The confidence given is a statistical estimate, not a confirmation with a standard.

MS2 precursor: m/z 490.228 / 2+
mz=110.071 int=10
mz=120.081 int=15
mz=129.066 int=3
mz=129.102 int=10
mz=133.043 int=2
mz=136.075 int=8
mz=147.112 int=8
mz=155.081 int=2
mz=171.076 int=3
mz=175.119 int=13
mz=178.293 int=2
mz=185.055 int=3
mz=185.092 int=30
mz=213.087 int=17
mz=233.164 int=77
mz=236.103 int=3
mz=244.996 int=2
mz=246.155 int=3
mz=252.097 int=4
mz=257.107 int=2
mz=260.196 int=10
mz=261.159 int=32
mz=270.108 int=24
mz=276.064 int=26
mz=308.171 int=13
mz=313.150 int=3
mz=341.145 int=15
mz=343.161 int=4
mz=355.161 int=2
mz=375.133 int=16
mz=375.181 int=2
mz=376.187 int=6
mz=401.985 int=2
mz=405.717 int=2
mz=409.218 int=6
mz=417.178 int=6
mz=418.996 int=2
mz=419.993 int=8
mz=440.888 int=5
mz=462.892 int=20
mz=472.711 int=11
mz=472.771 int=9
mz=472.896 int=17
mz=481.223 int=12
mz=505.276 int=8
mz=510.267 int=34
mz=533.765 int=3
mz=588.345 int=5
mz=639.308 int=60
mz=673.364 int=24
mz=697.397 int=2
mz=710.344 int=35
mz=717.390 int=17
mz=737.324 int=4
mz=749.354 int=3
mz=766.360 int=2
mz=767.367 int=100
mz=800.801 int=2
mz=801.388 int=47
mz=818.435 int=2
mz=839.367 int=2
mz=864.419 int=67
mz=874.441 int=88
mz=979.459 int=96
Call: DPGAETYAR
Conf.: 99%
PTMs: none; Molecular formula: C41H62N12O16; Matched intensity: 41%; Organism: Mus musculus; Observed mass: 978.441 Da; Residues whose order the peaks leave open: none
Annotation:
mz=110.071 int=10 none
mz=120.081 int=15 none
mz=129.066 int=3 internal GA
mz=129.102 int=10 none
mz=133.043 int=2 none
mz=136.075 int=8 imm. Y
mz=147.112 int=8 none
mz=155.081 int=2 internal PG
mz=171.076 int=3 none
mz=175.119 int=13 y1
mz=178.293 int=2 none
mz=185.055 int=3 none
mz=185.092 int=30 a2
mz=213.087 int=17 b2
mz=233.164 int=77 none
mz=236.103 int=3 none
mz=244.996 int=2 none
mz=246.155 int=3 y2
mz=252.097 int=4 b3-H2O
mz=257.107 int=2 none
mz=260.196 int=10 none
mz=261.159 int=32 none
mz=270.108 int=24 b3
mz=276.064 int=26 none
mz=308.171 int=13 none
mz=313.150 int=3 a4
mz=341.145 int=15 b4
mz=343.161 int=4 none
mz=355.161 int=2 internal PGAE
mz=375.133 int=16 none
mz=375.181 int=2 y7-H2O^2
mz=376.187 int=6 none
mz=401.985 int=2 none
mz=405.717 int=2 none
mz=409.218 int=6 y3
mz=417.178 int=6 none
mz=418.996 int=2 none
mz=419.993 int=8 none
mz=440.888 int=5 none
mz=462.892 int=20 none
mz=472.711 int=11 none
mz=472.771 int=9 none
mz=472.896 int=17 none
mz=481.223 int=12 parent-H2O^2
mz=505.276 int=8 none
mz=510.267 int=34 y4
mz=533.765 int=3 none
mz=588.345 int=5 none
mz=639.308 int=60 y5
mz=673.364 int=24 none
mz=697.397 int=2 none
mz=710.344 int=35 y6
mz=717.390 int=17 none
mz=737.324 int=4 none
mz=749.354 int=3 y7-H2O
mz=766.360 int=2 none
mz=767.367 int=100 y7
mz=800.801 int=2 none
mz=801.388 int=47 none
mz=818.435 int=2 none
mz=839.367 int=2 none
mz=864.419 int=67 y8
mz=874.441 int=88 none
mz=979.459 int=96 none

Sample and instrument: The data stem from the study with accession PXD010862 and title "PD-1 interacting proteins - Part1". Sample: Mus musculus. Recorded for this sample: material: CD4+ effector T cells; extract: Strep-Tactin affinity purification of PD-1 complexes. Digest: trypsin. Spectra from Orbitrap Fusion Lumos. Peaks come from MaxQuant's processed lists, in which most multiply charged fragments are given as 1+.